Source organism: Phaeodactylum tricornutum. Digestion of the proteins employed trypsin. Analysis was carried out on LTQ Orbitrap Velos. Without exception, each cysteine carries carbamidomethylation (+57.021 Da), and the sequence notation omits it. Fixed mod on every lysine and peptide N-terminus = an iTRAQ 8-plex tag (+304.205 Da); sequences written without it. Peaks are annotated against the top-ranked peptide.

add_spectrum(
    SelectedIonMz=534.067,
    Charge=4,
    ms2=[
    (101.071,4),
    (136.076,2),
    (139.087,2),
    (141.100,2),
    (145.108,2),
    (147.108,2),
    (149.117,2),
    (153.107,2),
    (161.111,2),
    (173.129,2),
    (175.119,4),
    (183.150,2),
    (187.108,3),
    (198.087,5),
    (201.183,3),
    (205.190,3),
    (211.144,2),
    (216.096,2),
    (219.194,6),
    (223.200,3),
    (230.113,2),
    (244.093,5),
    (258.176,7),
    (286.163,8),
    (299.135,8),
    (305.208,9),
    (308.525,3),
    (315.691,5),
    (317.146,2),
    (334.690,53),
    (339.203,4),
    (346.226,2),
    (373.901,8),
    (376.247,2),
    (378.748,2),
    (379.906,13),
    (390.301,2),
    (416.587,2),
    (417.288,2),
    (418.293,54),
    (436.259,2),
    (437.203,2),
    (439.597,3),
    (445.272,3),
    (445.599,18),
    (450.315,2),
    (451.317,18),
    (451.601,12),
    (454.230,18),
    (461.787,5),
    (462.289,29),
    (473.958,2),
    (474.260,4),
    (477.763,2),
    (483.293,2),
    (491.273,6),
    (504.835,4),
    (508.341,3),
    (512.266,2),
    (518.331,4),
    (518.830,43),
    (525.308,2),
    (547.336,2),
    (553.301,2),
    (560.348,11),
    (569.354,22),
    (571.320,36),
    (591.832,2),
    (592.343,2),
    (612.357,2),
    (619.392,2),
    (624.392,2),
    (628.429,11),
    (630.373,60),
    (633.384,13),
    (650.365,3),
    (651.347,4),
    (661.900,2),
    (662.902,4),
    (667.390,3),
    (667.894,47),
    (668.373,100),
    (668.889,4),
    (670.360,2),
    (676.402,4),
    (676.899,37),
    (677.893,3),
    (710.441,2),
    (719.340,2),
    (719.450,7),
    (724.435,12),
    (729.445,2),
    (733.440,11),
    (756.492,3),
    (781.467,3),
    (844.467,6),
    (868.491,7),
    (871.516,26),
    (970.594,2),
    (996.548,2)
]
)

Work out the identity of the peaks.
immonium Q at 101.07; y1 at 175.12; int(LP-CO) at 183.15; int(QS-H2O) at 198.09; int(LP) at 211.14; int(QS) at 216.10; int(TQ) at 230.11; y5^2 at 286.16; int(TQS-H2O) at 299.14; int(TQS) at 317.15; y6^2 at 334.69; b1 at 376.25; b3^2 at 462.29; y4 at 474.26; b2 at 491.27; b4^2 at 518.83; y5-H2O at 553.30; b5-H2O^2 at 560.35; b5^2 at 569.35; y5 at 571.32; b6-H2O^2 at 624.39; b6^2 at 633.38; y6-H2O at 650.37; y6-NH3 at 651.35; b7-H2O^2 at 667.89; y6 at 668.37; b7^2 at 676.90; b8-H2O^2 at 724.44; b8^2 at 733.44; y7 at 781.47; y8 at 868.49; y9 at 996.55

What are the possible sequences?
ADKLTQSLPPGLER
Probability correct: 99%

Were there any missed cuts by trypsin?
1, after K3.

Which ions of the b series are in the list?
b1, b2, b3, b4, b5, b6, b7 and b8.